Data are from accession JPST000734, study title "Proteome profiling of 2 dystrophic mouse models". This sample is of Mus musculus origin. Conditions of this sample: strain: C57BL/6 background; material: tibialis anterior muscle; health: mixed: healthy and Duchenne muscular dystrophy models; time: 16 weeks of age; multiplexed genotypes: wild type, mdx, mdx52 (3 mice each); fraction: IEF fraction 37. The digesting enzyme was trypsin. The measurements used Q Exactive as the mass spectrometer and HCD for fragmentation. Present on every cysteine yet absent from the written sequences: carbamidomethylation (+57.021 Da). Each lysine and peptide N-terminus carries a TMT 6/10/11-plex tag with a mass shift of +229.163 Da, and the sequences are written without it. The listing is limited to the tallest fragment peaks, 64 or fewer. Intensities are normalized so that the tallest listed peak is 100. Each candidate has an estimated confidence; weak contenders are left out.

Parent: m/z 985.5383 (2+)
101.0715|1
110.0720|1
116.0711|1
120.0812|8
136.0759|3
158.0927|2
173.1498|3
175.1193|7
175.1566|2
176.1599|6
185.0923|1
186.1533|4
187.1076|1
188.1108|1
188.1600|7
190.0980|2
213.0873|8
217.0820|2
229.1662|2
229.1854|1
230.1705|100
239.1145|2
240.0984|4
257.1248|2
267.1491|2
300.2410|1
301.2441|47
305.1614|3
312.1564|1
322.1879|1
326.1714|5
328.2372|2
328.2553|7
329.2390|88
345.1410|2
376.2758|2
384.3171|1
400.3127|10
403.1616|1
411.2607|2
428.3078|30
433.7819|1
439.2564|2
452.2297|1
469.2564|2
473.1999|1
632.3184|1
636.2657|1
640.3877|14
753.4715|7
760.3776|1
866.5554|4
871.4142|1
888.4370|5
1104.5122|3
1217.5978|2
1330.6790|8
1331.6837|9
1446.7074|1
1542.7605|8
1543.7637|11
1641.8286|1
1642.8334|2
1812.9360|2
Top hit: VVPDLISEQQYFFR, confident, 99%
Modifications: only the fixed ones; Molecular formula: C90[13C]4H141N20[15N]O25; Calculated mass: 1969.0512 Da; Protein match: Titin (Ttn, A2ASS6); Location: 17760-17773; Organism: Mus musculus; Neutral mass: 1969.062 Da; Residues whose order the peaks leave open: P3-D4, S7-E8
Marked peaks:
101.0715|1 = Q immonium
110.0720|1 = ?
116.0711|1 = ?
120.0812|8 = F immonium
136.0759|3 = Y immonium
158.0927|2 = y1-NH3
173.1498|3 = ?
175.1193|7 = y1
175.1566|2 = ?
176.1599|6 = ?
185.0923|1 = PD-CO internal
186.1533|4 = ?
187.1076|1 = ?
188.1108|1 = ?
188.1600|7 = ?
190.0980|2 = ?
213.0873|8 = PD internal
217.0820|2 = SE internal
229.1662|2 = ?
229.1854|1 = ?
230.1705|100 = whole tag
239.1145|2 = ?
240.0984|4 = ?
257.1248|2 = QQ internal
267.1491|2 = ?
300.2410|1 = ?
301.2441|47 = a1
305.1614|3 = y2-NH3
312.1564|1 = VPD internal
322.1879|1 = y2
326.1714|5 = PDL internal
328.2372|2 = ?
328.2553|7 = ?
329.2390|88 = b1
345.1410|2 = SEQ internal
376.2758|2 = ?
384.3171|1 = ?
400.3127|10 = a2
403.1616|1 = ?
411.2607|2 = ?
428.3078|30 = b2
433.7819|1 = ?
439.2564|2 = PDLI internal
452.2297|1 = y3-NH3
469.2564|2 = y3
473.1999|1 = SEQQ internal
632.3184|1 = y4
636.2657|1 = ?
640.3877|14 = b4
753.4715|7 = b5
760.3776|1 = y5
866.5554|4 = b6
871.4142|1 = y6-NH3
888.4370|5 = y6
1104.5122|3 = y8
1217.5978|2 = y9
1330.6790|8 = y10
1331.6837|9 = y10 13C
1446.7074|1 = ?
1542.7605|8 = y12
1543.7637|11 = y12 13C
1641.8286|1 = y13
1642.8334|2 = y13 13C
1812.9360|2 = ?